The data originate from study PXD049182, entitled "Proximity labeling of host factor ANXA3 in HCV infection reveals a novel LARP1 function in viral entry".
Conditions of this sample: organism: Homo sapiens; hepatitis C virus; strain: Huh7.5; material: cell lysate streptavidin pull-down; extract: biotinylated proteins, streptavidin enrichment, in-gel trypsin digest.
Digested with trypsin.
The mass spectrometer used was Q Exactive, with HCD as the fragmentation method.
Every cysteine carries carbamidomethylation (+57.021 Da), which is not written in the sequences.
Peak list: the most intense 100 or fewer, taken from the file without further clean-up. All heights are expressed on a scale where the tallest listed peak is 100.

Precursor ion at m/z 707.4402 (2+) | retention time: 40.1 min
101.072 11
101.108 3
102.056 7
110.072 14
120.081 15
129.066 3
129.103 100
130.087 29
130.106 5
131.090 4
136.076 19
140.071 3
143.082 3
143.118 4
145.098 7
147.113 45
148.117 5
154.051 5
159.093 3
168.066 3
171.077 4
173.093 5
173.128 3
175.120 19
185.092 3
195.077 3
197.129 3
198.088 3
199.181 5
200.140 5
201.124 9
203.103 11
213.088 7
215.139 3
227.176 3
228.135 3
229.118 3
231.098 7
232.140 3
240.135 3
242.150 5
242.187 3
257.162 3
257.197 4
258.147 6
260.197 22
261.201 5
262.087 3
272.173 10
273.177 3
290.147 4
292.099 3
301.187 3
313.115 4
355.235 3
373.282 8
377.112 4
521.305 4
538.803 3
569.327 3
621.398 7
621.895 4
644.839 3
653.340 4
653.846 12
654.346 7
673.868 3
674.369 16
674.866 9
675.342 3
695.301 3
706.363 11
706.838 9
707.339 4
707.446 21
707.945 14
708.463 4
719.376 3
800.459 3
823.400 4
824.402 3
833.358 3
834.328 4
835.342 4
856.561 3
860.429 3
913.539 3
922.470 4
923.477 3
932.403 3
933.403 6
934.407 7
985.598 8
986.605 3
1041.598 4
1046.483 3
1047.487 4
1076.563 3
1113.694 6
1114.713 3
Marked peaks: [(147.113, "y1"), (260.197, "y2"), (373.282, "y3"), (856.561, "y7"), (985.598, "y8"), (1113.694, "y9"), (621.398, "y10(2+)"), (173.093, "b2"), (301.187, "b3"), (800.459, "b7"), (913.539, "b8"), (1041.598, "b9"), (521.305, "b9(2+)"), (129.103, "y1-18"), (130.087, "y1-17"), (242.187, "y2-18"), (569.327, "b10-17(2+)"), (145.098, "a2"), (355.235, "internal ILQ"), (101.072, "imm. Q"), (101.108, "imm. K"), (102.056, "imm. E"), (130.106, "y1-18 iso1"), (131.090, "y1-17 iso1"), (148.117, "y1 iso1"), (261.201, "y2 iso1"), (621.895, "y10(2+) iso1"), (986.605, "y8 iso1")]
Candidate peptides:
* TAKKEEILQILK, 0.99
PTMs: none
Calculated mass: 1412.8603 Da
Mass error: +3.9 ppm
Explained intensity: 44%
Cleavages seen: 9 of 11
Protein match: Microsomal triglyceride transfer protein large subunit (MTTP, P55157)
Protein positions: 338-349
Measured neutral mass: 1412.866 Da
Residues the ladder does not order: T1-A2, E6-I7